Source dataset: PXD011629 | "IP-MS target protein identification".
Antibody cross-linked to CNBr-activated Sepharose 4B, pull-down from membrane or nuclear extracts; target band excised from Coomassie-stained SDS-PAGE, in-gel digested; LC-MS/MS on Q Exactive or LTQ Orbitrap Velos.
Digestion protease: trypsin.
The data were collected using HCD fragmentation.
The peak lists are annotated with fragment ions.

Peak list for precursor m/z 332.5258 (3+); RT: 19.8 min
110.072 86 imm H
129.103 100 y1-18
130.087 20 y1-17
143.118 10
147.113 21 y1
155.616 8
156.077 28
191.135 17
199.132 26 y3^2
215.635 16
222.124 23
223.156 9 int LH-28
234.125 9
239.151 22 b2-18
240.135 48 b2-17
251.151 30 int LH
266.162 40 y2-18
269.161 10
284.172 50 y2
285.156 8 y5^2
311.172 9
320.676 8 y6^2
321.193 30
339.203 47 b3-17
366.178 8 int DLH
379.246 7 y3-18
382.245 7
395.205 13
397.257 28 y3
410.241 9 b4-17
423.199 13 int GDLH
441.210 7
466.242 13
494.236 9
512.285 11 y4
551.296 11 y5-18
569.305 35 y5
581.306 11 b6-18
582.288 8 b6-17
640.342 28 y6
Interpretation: QKVAGDLHK
How sure: 99%
Not ruled out: none in contention
Modifications: none | Intensity explained: 77% | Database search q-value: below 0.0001 | Protein match: Kinectin (KTN1, Q86UP2) | Position in protein: 1277-1285 | Species: Homo sapiens | Observed mass: 994.556 Da | Residues the ladder does not order: Q1-V3